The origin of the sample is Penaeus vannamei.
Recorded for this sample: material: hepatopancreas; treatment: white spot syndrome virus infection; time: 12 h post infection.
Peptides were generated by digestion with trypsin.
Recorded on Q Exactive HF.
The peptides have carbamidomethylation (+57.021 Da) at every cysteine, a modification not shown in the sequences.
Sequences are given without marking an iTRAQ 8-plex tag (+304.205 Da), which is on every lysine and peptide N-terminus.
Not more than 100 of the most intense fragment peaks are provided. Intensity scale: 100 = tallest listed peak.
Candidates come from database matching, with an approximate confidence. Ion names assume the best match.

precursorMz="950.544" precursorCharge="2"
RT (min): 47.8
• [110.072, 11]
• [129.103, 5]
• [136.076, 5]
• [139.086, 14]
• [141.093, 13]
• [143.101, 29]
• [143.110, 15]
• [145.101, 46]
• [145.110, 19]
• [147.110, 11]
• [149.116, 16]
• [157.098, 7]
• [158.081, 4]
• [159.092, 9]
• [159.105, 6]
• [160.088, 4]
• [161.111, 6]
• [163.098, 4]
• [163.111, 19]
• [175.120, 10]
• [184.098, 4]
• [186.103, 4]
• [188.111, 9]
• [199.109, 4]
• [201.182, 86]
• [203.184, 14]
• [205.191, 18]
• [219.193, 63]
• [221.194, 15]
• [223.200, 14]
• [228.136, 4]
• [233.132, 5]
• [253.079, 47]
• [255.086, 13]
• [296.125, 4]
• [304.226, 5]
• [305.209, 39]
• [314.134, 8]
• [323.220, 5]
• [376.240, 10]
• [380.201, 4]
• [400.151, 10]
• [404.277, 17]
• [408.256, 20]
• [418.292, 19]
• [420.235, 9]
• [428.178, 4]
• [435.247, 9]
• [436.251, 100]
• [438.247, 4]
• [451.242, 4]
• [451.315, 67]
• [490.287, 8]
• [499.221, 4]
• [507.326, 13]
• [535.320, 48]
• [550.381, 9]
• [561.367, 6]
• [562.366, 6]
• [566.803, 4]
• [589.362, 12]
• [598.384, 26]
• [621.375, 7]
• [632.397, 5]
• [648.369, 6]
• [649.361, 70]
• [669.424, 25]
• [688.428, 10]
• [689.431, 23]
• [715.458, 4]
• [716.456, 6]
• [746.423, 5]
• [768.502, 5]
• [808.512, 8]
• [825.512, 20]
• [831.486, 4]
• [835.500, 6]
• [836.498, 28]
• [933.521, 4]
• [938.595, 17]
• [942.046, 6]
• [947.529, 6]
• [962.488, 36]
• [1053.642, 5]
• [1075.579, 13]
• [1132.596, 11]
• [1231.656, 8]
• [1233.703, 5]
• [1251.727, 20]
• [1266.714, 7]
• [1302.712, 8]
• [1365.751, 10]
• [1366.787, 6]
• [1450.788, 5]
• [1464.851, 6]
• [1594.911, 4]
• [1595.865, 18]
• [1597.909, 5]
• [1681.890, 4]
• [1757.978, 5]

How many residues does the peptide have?
It has 12 residues.

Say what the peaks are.
451.315 = y1; 598.384 = y2; 669.424 = y3; 768.502 = y4; 825.512 = y5; 938.595 = y6; 1053.642 = y7; 1251.727 = y9; 1365.751 = y10; 1464.851 = y11; 436.251 = b1; 535.320 = b2; 649.361 = b3; 746.423 = b4; 962.488 = b6; 1075.579 = b7; 1132.596 = b8; 1231.656 = b9; 1302.712 = b10; 1233.703 = y9-H2O; 408.256 = a1; 507.326 = a2; 621.375 = a3; 942.046 = prec-NH3^2; 228.136 = internal-GVA; 296.125 = internal-PTD-H2O; 314.134 = internal-PTD; 428.178 = internal-NPTD

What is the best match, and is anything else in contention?
MVNPTDIGVAFK
Reliability: 0.99
Competing matches: none

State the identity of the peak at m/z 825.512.
m/z 825.512: y5, the last 5 residues (GVAFK), charge 1+.